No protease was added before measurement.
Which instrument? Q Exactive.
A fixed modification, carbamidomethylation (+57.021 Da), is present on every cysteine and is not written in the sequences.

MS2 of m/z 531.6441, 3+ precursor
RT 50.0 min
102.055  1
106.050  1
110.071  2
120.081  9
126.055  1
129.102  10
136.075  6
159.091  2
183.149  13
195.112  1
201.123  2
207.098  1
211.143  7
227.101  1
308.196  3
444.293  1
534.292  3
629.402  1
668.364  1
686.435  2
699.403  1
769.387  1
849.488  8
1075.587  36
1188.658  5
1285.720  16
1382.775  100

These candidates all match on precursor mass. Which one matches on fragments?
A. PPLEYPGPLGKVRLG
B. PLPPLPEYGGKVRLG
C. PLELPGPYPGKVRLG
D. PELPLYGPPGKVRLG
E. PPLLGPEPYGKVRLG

The peptide is PLPPLPEYGGKVRLG (B).

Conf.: firm
Explained peaks:
ion	m/z
imm(E)	102.055
imm(Y)	136.075
a2	183.149
int. PP	195.112
b2	211.143
int. PE	227.101
b3	308.196
y4	444.293
int. PPLPE	534.292
y6	629.402
y7	686.435
y8	849.488
y10	1075.587
y11	1188.658
y12	1285.720
y13	1382.775